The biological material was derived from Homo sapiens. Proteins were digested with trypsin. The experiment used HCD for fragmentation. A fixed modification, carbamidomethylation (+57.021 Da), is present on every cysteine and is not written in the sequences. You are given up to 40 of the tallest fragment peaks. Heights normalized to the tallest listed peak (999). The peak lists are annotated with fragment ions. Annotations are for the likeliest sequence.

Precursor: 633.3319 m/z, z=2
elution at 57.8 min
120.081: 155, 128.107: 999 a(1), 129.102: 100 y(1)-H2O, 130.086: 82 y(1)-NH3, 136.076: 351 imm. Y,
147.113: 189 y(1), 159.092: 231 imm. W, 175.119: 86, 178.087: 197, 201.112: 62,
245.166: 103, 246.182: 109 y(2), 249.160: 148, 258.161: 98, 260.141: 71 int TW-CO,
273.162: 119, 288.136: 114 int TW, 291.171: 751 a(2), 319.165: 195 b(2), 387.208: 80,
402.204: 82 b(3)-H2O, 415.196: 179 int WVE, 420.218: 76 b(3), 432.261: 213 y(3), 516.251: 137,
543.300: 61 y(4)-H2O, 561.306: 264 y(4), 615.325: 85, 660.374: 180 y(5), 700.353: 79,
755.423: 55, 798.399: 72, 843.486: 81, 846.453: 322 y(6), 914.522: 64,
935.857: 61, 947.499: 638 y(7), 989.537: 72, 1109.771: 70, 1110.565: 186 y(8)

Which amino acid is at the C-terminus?
It is lysine (K).

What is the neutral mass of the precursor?
Mass (neutral) 1264.649 Da, computed as (m/z − 1.00728) × 2.

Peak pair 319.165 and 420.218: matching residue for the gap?
Subtraction gives 101.053, which matches the residue mass of threonine (T) (101.048).

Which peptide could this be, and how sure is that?
(+42.01)-LYTWVEWVK
Confidence: 99%

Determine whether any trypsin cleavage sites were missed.
No.